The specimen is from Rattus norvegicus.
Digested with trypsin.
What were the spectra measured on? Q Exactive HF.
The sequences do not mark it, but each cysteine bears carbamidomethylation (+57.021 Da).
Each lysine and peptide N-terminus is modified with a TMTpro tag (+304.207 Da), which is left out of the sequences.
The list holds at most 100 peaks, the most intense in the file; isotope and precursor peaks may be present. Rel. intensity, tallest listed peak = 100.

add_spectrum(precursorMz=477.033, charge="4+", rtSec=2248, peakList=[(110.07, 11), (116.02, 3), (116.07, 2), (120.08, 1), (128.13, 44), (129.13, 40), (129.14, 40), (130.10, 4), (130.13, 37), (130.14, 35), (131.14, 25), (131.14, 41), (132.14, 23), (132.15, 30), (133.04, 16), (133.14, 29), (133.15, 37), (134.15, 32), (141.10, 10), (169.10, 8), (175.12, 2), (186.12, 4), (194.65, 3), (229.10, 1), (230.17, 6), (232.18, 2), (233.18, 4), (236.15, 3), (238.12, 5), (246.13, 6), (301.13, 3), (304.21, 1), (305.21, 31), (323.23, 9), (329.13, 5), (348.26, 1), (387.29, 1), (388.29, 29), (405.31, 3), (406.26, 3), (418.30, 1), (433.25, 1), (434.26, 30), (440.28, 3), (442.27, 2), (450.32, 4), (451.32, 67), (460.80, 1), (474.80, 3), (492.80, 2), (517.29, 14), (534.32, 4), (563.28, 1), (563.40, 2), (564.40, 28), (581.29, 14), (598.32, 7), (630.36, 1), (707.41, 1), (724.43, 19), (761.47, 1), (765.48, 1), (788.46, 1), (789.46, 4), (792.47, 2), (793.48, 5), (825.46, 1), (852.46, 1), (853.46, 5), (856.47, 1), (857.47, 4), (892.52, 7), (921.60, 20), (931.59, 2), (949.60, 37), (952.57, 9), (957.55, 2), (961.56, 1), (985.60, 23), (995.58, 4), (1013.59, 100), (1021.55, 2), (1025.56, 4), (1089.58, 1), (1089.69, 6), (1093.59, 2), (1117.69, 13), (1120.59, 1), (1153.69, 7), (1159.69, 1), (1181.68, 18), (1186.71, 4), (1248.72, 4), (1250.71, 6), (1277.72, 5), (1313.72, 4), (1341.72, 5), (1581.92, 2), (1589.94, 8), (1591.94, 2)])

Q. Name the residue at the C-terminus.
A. K (lysine).

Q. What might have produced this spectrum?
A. EM[Oxidation]KPACIK
ID confidence: 0.99

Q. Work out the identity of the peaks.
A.
mz,ion
451.32,y(1)+
564.40,y(2)+
724.43,y(3)+
892.52,y(5)+
434.26,b(1)+
581.29,b(2)+
1013.59,b(3)+
1181.68,b(5)+
1341.72,b(6)+
707.41,y(3)-NH3+
517.29,b(2)-CH4SO+
563.28,b(2)-H2O+
949.60,b(3)-CH4SO+
995.58,b(3)-H2O+
1117.69,b(5)-CH4SO+
1277.72,b(6)-CH4SO+
406.26,a(1)+
985.60,a(3)+
1153.69,a(5)+
1313.72,a(6)+
141.10,internal-PA-CO
169.10,internal-PA
329.13,internal-PAC
133.04,C(cam) immonium
305.21,whole tag
128.13,reporter
129.13,reporter
129.14,reporter
130.13,reporter
130.14,reporter
131.14,reporter
131.14,reporter
132.14,reporter
132.15,reporter
133.14,reporter
133.15,reporter
134.15,reporter

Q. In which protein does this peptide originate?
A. Mitochondrial Rho GTPase (Rhot1, A1L1L6), residues 193 to 200.